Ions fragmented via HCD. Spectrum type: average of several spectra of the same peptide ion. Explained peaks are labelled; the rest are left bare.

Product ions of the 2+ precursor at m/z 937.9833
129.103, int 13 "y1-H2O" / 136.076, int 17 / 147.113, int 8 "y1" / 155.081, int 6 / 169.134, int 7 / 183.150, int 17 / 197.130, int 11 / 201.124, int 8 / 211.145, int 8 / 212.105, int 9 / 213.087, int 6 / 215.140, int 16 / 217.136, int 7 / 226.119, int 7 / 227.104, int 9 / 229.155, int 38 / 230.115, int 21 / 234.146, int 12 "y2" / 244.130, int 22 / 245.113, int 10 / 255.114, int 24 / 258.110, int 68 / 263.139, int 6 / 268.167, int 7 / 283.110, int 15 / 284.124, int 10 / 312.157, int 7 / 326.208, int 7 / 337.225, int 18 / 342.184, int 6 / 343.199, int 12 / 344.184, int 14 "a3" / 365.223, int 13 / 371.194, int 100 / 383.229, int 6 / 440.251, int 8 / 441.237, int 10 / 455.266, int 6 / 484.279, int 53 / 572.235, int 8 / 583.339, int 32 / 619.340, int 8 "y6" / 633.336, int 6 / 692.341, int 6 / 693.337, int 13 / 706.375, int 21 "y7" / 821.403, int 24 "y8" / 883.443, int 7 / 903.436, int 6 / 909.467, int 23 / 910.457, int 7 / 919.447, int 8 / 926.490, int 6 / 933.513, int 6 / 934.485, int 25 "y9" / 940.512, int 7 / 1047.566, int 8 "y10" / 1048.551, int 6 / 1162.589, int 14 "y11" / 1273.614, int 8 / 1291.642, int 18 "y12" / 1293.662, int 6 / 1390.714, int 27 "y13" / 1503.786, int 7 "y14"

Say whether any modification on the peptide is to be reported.
Yes, specifically carboxylation on D1.

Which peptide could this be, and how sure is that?
D(co2)VLIVEDIIDSGNTLSK
Match probability: 99%
Also possible: none in contention

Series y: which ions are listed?
y1, y2, y6, y7, y8, y9, y10, y11, y12, y13 and y14.

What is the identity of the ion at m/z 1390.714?
What appears at m/z 1390.714 is y13, namely the last 13 residues (VEDIIDSGNTLSK), charge 1+.

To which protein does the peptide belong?
Hypoxanthine phosphoribosyltransferase (hpt, P0A9M2), residues 94 to 110.